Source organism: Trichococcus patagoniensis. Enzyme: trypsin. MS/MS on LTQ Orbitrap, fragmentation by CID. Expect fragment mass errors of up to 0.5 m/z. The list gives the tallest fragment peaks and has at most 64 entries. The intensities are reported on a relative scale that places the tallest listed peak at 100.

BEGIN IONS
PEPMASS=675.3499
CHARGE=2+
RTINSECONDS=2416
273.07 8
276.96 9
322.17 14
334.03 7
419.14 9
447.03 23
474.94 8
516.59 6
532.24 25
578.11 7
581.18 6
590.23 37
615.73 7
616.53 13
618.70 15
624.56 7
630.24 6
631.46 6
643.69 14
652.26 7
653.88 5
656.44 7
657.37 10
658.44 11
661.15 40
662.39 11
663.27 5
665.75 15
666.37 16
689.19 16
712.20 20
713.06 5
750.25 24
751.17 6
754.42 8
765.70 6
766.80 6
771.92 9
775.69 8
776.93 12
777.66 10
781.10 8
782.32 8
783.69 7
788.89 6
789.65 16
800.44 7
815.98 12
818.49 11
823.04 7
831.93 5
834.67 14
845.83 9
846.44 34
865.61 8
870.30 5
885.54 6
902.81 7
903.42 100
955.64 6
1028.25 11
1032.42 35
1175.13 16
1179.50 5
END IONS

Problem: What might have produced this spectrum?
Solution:
* LGFEGGQT(+27.99)PLFR (high, 90%)

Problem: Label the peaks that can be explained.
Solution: 903.42 -> y8 | 661.15 -> y5 | 590.23 -> y10(2+) | 1032.42 -> y9 | 846.44 -> y7 | 532.24 -> y4 | 447.03 -> b4 | 689.19 -> b7 | 666.37 -> p-H2O(2+) | 618.70 -> y11(2+) | 322.17 -> y2 | 1028.25 -> b10 | 818.49 -> b8 | 419.14 -> a4 | 800.44 -> b8-H2O | 516.59 -> y9(2+) | 1179.50 -> y10